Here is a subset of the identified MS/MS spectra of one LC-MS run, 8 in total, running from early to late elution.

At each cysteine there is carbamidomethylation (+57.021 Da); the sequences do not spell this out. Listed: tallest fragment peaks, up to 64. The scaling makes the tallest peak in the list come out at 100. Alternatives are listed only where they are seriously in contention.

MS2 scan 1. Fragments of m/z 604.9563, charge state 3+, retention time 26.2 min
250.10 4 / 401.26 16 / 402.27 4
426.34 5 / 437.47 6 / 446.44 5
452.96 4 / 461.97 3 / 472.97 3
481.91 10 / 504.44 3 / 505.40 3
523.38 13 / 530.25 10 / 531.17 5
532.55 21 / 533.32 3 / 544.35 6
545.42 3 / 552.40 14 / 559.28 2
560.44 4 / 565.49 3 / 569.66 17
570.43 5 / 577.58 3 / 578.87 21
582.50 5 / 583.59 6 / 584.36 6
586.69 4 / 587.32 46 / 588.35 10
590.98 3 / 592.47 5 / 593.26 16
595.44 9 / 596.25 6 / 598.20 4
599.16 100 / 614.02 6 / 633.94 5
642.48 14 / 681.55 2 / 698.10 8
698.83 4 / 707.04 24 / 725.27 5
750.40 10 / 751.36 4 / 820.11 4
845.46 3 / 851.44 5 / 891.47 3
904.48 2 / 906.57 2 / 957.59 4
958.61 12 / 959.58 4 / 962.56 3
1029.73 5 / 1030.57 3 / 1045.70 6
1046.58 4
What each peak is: 401.26 y3 +PER, 530.25 y4 +E, 587.32 y5 +G, 750.40 y6 +Y, 851.44 y7 +T, 461.97 y8 2+ +A, 891.47 b8, 446.44 b8 2+, 962.56 b9 +A, 481.91 b9 2+, 532.55 b10 2+ +T, 614.02 b11 2+ +Y, 642.48 b12 2+ +G, 707.04 b13 2+ +E, 523.38 b10-H2O 2+, 599.16 p-H2O 3+, 402.27 y3 isotope, 588.35 y5 isotope, 751.36 y6 isotope
Ranked matches:
- HFIFSSTAATYGEPER 99%
Elemental formula: C82H117N21O26 | Monoisotopic mass: 1811.8479 Da | Explained intensity: 55%

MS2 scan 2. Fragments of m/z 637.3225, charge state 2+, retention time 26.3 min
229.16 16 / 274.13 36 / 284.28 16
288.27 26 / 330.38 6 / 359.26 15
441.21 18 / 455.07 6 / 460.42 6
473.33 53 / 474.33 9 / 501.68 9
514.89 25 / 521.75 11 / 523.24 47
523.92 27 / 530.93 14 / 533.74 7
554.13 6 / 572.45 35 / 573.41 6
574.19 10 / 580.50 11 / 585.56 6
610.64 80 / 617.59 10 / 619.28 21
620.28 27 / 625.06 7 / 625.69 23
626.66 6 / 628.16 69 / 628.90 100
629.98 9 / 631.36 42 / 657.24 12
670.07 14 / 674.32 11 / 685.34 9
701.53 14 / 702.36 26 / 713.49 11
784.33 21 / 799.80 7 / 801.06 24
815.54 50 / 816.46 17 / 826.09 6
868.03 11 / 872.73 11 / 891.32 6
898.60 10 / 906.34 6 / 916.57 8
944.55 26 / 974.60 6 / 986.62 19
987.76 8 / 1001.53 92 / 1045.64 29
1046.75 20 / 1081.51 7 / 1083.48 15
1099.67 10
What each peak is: 288.27 y2 +LR, 359.26 y3 +A, 473.33 y4 +N, 572.45 y5 +V, 701.53 y6 +E, 815.54 y7 +N, 944.55 y8 +E, 1045.64 y9 +T, 523.24 y9 2+, 229.16 b2 +DL, 330.38 b3 +T, 702.36 b6 +ENE, 986.62 b9 +VNA, 1099.67 b10 +L, 441.21 b4-H2O, 685.34 b6-NH3, 784.33 b7-NH3, 1081.51 b10-H2O, 674.32 a6, 628.16 p-H2O 2+, 474.33 y4 isotope, 816.46 y7 isotope, 987.76 b9 isotope, 1046.75 y9 isotope
Ranked matches:
- DLTENEVNALR 99%
Elemental formula: C52H88N16O21 | Monoisotopic mass: 1272.6310 Da | Explained intensity: 43% | From protein: Small ribosomal subunit protein uS13 (rpsM, A0A0U3EDD8) | Protein positions: 47-57

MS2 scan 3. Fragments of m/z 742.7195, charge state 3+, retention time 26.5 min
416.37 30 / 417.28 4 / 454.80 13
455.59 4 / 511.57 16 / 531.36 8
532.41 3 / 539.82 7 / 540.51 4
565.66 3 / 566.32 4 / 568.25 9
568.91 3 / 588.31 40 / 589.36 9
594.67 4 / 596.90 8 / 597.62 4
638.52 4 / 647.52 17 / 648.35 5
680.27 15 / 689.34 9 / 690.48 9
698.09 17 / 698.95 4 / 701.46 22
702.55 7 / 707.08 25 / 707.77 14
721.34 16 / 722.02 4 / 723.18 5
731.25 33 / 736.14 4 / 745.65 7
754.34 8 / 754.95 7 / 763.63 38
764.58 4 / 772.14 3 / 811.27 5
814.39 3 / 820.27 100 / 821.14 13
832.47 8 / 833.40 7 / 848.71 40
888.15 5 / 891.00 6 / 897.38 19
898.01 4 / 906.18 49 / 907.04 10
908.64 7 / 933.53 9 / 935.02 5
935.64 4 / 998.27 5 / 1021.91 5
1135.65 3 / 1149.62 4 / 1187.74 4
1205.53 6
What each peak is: 416.37 y4, 531.36 y5 +D, 588.31 y6 +G, 701.46 y7 +I, 832.47 y8 +M, 933.53 y9 +T, 1205.53 y13, 908.64 b8, 454.80 b8 2+, 511.57 b9 2+ +I, 1135.65 b11 +GG, 568.25 b11 2+, 596.90 b12 2+ +G, 647.52 b13 2+ +T, 698.09 b14 2+ +T, 763.63 b15 2+ +M, 820.27 b16 2+ +I, 848.71 b17 2+ +G, 906.18 b18 2+ +D, 998.27 b20 2+ +PS, 689.34 b14-H2O 2+ or b14-NH3 2+, 417.28 y4 isotope, 532.41 y5 isotope, 589.36 y6 isotope, 702.55 y7 isotope
Ranked matches:
- YGHRPIALIGGGTTMIGDPSGR 99%
Elemental formula: C96H156N30O29S | Monoisotopic mass: 2225.1375 Da | Explained intensity: 62% | From protein: Tyrosine--tRNA ligase (tyrS, A0ABT5USK4) | Protein positions: 62-83

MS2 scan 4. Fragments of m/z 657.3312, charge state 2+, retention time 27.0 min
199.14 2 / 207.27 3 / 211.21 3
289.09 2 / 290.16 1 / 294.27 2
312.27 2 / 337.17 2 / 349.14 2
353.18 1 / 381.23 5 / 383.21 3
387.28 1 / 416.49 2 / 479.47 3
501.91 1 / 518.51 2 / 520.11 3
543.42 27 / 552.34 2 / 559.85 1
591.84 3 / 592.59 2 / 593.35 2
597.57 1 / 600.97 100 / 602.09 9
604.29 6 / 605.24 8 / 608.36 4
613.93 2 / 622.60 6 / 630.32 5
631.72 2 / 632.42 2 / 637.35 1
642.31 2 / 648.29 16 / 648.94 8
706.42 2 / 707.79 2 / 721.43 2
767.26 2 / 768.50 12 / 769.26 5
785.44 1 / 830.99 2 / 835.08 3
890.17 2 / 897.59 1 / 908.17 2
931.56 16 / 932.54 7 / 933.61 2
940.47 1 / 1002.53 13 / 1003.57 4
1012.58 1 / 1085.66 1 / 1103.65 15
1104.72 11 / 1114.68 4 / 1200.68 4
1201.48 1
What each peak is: 381.23 y3 +SFK, 608.36 y6 +GAV, 768.50 y7 +C, 931.56 y8 +Y, 1002.53 y9 +A, 1103.65 y10 +T, 552.34 y10 2+, 1200.68 y11 +P, 600.97 y11 2+, 211.21 b2 +IP, 312.27 b3 +T, 383.21 b4 +A, 706.42 b6 +YC, 543.42 y10-H2O 2+, 648.29 p-H2O 2+, 932.54 y8 isotope, 1003.57 y9 isotope, 1104.72 y10 isotope
Ranked matches:
- IPTAYCGAVSFK 99%
Elemental formula: C60H92N14O17S | Monoisotopic mass: 1312.6486 Da | Explained intensity: 68%

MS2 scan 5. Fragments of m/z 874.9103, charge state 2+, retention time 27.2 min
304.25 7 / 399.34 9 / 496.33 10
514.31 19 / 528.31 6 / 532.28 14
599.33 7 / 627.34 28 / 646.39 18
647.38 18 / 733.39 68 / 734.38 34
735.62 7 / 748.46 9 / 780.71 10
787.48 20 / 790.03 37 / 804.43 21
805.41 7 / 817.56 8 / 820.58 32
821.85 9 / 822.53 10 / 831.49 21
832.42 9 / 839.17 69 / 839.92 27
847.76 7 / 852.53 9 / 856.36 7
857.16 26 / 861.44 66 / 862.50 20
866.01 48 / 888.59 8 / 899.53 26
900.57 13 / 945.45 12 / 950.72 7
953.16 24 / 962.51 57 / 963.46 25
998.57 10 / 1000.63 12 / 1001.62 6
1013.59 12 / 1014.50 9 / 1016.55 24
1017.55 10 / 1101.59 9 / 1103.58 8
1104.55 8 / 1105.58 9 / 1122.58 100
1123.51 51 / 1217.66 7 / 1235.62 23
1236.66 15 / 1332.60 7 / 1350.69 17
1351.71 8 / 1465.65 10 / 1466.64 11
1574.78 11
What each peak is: 304.25 y2 +ER, 532.28 y4 +DI, 646.39 y5 +N, 733.39 y6 +S, 804.43 y7 +A, 861.44 y8 +G, 962.51 y9 +T, 1122.58 y10 +C, 1235.62 y11 +I, 1350.69 y12 +D, 1465.65 y13 +D, 790.03 y14 2+ +L, 399.34 b4, 514.31 b5 +D, 627.34 b6 +I, 787.48 b7 +C, 888.59 b8 +T, 945.45 b9 +G, 1016.55 b10 +A, 1103.58 b11 +S, 1574.78 b15, 1104.55 y10-H2O, 1105.58 y10-NH3, 496.33 b5-H2O, 998.57 b10-H2O, 599.33 a6, 866.01 p-H2O 2+, 734.38 y6 isotope, 805.41 y7 isotope, 862.50 y8 isotope, 963.46 y9 isotope, 1017.55 b10 isotope, 1123.51 y10 isotope, 1236.66 y11 isotope, 1351.71 y12 isotope, 1466.64 y13 isotope
Ranked matches:
- VALDDICTGASNDIER 99%
Elemental formula: C70H117N21O29S | Monoisotopic mass: 1747.8047 Da | Explained intensity: 67% | From protein: ATP-dependent zinc metalloprotease FtsH (ftsH, A0AAC9QTL7) | Protein positions: 490-505

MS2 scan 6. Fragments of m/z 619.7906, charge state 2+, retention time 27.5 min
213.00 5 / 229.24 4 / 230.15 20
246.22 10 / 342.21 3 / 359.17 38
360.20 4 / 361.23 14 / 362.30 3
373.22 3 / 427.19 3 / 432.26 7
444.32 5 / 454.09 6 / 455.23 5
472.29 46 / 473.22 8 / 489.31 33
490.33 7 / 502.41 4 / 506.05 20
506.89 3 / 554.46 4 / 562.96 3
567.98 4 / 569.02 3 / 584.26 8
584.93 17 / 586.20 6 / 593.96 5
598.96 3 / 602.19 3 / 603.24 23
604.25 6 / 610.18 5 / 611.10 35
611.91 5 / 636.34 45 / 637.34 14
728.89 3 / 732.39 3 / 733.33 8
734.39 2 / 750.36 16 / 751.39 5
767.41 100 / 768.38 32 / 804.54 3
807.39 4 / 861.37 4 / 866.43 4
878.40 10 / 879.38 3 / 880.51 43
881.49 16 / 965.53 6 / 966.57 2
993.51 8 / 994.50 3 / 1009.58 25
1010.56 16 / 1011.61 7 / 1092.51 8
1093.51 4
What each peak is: 246.22 y2 +VK, 361.23 y3 +D, 432.26 y4 +A, 489.31 y5 +G, 636.34 y6 +F, 767.41 y7 +M, 880.51 y8 +I, 1009.58 y9 +E, 230.15 b2 +ND, 359.17 b3 +E, 472.29 b4 +I, 603.24 b5 +M, 750.36 b6 +F, 807.39 b7 +G, 878.40 b8 +A, 993.51 b9 +D, 1092.51 b10 +V, 229.24 y2-NH3, 213.00 b2-NH3, 342.21 b3-NH3, 586.20 b5-NH3, 732.39 b6-H2O, 733.33 b6-NH3, 861.37 b8-NH3, 444.32 a4, 611.10 p-H2O 2+, 360.20 b3 isotope, 362.30 y3 isotope, 473.22 b4 isotope, 490.33 y5 isotope, 604.25 b5 isotope, 637.34 y6 isotope, 734.39 b6-NH3 isotope, 751.39 b6 isotope, 768.38 y7 isotope, 879.38 b8 isotope, 881.49 y8 isotope, 994.50 b9 isotope, 1010.56 y9 isotope, 1093.51 b10 isotope
Ranked matches:
- NDEIMFGADVK 99%
Elemental formula: C53H83N13O19S | Monoisotopic mass: 1237.5649 Da | Explained intensity: 83%

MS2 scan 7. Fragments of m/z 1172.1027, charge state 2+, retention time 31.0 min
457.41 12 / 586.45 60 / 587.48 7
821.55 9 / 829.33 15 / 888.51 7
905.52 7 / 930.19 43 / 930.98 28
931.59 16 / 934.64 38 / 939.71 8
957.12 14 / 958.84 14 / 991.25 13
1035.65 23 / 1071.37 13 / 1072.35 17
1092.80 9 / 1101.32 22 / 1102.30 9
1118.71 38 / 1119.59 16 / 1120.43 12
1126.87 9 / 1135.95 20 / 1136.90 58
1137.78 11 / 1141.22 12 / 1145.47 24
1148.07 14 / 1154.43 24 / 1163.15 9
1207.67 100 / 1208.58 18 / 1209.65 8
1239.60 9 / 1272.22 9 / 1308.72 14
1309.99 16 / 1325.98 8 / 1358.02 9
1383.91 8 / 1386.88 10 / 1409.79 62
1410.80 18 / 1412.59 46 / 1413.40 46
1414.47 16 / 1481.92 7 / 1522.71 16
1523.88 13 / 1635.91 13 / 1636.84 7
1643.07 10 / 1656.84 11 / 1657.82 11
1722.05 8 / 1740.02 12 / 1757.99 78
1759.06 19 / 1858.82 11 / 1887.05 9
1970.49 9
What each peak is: 586.45 y5, 1207.67 y10, 1308.72 y11 +T, 1409.79 y12 +T, 1522.71 y13 +L, 1635.91 y14 +L, 939.71 y16 2+ +LE, 821.55 b7, 934.64 b8 +L, 1035.65 b9 +T, 1136.90 b10 +T, 1643.07 b14, 1757.99 b15 +D, 1118.71 b10-H2O, 1740.02 b15-H2O, 1163.15 p-H2O 2+, 587.48 y5 isotope, 1119.59 b10-H2O isotope, 1137.78 b10 isotope, 1208.58 y10 isotope, 1410.80 y12 isotope, 1523.88 y13 isotope, 1636.84 y14 isotope, 1759.06 b15 isotope
Ranked matches:
- KAHELELLTTPYVFDPDQAR 90%
Elemental formula: C106H163N27O33 | Monoisotopic mass: 2342.1907 Da | Explained intensity: 52% | From protein: Phosphoenolpyruvate hydrolase family protein (B2M23_05605, A0AAC9QSX3) | Protein positions: 151-170

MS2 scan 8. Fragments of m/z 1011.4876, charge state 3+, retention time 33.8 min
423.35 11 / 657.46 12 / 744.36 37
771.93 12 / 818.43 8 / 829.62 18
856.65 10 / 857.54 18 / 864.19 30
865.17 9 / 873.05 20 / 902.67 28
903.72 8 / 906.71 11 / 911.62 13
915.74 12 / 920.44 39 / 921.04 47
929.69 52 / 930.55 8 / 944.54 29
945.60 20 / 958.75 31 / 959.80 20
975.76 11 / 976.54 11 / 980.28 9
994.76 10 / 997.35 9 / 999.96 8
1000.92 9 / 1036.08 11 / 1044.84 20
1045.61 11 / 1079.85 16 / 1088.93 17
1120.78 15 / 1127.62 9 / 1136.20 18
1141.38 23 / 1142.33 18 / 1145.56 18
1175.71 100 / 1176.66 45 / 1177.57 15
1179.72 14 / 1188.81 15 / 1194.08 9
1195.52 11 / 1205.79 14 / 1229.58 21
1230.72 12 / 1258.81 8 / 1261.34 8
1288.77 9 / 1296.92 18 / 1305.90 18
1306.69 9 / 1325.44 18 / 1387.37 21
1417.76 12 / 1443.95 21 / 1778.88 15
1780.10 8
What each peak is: 423.35 y3 +YLK, 657.46 y5 +YA, 744.36 y6 +S, 857.54 y7 +L, 944.54 y8 +S, 1175.71 y10 +CA, 1288.77 y11 +I, 902.67 y16 2+, 1120.78 y20 2+, 1194.08 y21 2+ +F, 1325.44 y23 2+ +YV, 1229.58 b11, 771.93 b14 2+ +PDT, 873.05 b16 2+ +DS, 929.69 b17 2+ +I, 1088.93 b20 2+ +CAS, 1188.81 b22 2+ +LS, 1305.90 b24 2+ +YA, 1387.37 b25 2+ +Y, 1443.95 b26 2+ +L, 864.19 b16-H2O 2+, 920.44 b17-H2O 2+, 1036.08 b19-H2O 2+, 1136.20 b21-H2O 2+, 1179.72 b22-H2O 2+, 1261.34 b23-H2O 2+, 829.62 b15 2+ or y22 3+, 945.60 y8 isotope, 1176.66 y10 isotope, 1230.72 b11 isotope
Ranked matches:
- AQAIYVFGHQNPDTDSICASLSYAYLK 99%
Elemental formula: C136H202N34O43S | Monoisotopic mass: 3031.4386 Da | Explained intensity: 60%

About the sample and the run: The biological source of the sample is Eubacterium limosum. The study asks which enzymes let the human gut acetogen Eubacterium limosum demethylate proline betaine to N-methyl proline. Cells grown on defined medium with proline betaine were profiled by proteomics, and the proteomes were compared with lactate-grown cells to find the proline betaine:tetrahydrofolate methyltransferase system. Anaerobic cultures harvested at OD600 0.45; cryogrinding, RIPA and urea/thiourea lysis, TCA precipitation, trypsin digestion; 2D LC (high-pH C18, 8 fractions, then low-pH C18) on Orbitrap Fusion with CID/ETD ion-trap MS2. The sample: strain: ATCC 8486; material: cells; medium: defined medium with 50 mM proline betaine; treatment: growth substrate proline betaine. Digestion was done with trypsin. Acquisition instrument: Orbitrap Fusion. Fragment m/z values are accurate only to about 0.5.